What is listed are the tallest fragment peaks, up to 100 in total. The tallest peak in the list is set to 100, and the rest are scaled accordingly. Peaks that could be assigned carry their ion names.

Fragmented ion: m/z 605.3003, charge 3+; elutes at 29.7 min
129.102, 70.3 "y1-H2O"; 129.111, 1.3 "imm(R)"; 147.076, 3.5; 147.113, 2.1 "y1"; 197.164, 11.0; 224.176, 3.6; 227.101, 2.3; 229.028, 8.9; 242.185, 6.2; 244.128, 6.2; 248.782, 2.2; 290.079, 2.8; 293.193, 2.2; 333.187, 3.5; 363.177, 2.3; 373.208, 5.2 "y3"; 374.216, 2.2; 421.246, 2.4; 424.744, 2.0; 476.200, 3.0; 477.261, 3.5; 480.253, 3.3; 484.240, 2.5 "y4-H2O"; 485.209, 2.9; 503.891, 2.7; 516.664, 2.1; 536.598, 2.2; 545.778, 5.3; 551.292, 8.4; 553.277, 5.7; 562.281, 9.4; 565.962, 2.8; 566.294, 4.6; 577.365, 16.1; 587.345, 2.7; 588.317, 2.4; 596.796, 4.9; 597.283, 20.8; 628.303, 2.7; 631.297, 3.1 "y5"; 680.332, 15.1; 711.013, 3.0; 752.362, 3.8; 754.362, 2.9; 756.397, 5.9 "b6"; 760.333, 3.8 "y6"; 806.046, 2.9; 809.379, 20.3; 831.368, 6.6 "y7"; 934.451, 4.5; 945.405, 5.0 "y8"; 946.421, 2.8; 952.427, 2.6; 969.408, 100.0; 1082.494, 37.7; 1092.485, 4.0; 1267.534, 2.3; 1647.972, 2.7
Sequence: KNRDLEINAEEEPEK
Certainty: probable, 90%
Close rivals: none
PTMs: none
Molecular formula: C75H124N22O30
Error: -3.5 ppm
Backbone bonds with an ion: 7 of 14
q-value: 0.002
From protein: Ankyrin-3 (ANK3, Q12955)
Location: 10-24
Precursor neutral mass: 1812.879 Da

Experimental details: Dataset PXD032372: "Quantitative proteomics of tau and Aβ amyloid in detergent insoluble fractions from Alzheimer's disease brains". Sample organism: Homo sapiens. Sample conditions: material: frontal cortex; clinical group: Alzheimer's disease. Cleavage enzyme: Lys-N. Instrument used: Orbitrap Eclipse. Fragmentation used: HCD.